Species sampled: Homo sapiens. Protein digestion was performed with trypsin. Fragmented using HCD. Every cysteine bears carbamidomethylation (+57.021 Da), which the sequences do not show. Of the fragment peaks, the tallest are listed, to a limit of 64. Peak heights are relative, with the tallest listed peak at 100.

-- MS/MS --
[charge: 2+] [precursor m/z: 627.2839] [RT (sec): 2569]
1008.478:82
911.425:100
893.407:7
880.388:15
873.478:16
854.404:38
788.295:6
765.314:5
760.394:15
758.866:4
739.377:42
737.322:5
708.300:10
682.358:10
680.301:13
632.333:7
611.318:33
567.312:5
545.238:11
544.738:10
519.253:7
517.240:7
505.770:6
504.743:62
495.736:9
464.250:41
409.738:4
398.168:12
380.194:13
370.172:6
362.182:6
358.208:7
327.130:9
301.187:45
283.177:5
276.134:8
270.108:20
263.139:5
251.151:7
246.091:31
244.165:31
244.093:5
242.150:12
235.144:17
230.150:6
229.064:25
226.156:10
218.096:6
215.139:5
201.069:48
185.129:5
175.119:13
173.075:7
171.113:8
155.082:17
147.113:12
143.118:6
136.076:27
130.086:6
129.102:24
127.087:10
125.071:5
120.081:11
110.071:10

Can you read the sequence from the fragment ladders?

The precursor m/z of 627.2839 at charge 2+ translates to a neutral mass of 1252.553 Da.

y series from the C-terminal end, starting value H2O + H+ (19.018):
y1 147.113: +128.095 = K
y2 244.165: +97.052 = P
y3 301.187: +57.022 = G
y4 464.250: +163.063 = Y
y5 611.318: +147.068 = F
y6 682.358: +71.040 = A
y7 739.377: +57.019 = G
y8 854.404: +115.027 = D
y9 911.425: +57.021 = G
y10 1008.478: +97.053 = P
Mass difference, last y ion to MH+: 245.08 = a gap that may be M + N (this step gives no order)

The steps fix (245.08 Da)PGDGAFYGPK, where a mass stands for residues that they leave open.

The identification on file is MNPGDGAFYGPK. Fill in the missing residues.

245.08 Da is MN, whose residues add up to 245.083.
Calculated mass 1252.555 Da; observed 1252.553 Da.

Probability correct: 0.99
What each peak is: 911.425 is y9 | 1008.478 is y10 | 504.743 is y10 2+ | 301.187 is y3 | 739.377 is y7 | 464.250 is y4 | 854.404 is y8 | 611.318 is y5 | 244.165 is y2 | 246.091 is b2 | 136.076 is immonium Y | 229.064 is b2-NH3 | 129.102 is y1-H2O | 270.108 is int. PGD | 155.082 is int. PG | 398.168 is int. PGDGA | 147.113 is y1 | 120.081 is immonium F | 545.238 is int. PGDGAF | 127.087 is int. PG-CO | 682.358 is y6 | 226.156 is y2-H2O | 327.130 is int. PGDG | 495.736 is y10-H2O 2+ | 276.134 is int. GAF | 893.407 is y9-H2O | 130.086 is y1-NH3 | 218.096 is a2 | 283.177 is y3-H2O | 244.093 is int. DGA
Looks chimeric with: ELHLQISEAGR/2 at m/z 626.84, with 175.119 is y1 | 380.194 is b3 | 519.253 is y5 | 632.333 is y6 | 760.394 is y7 | 873.478 is y8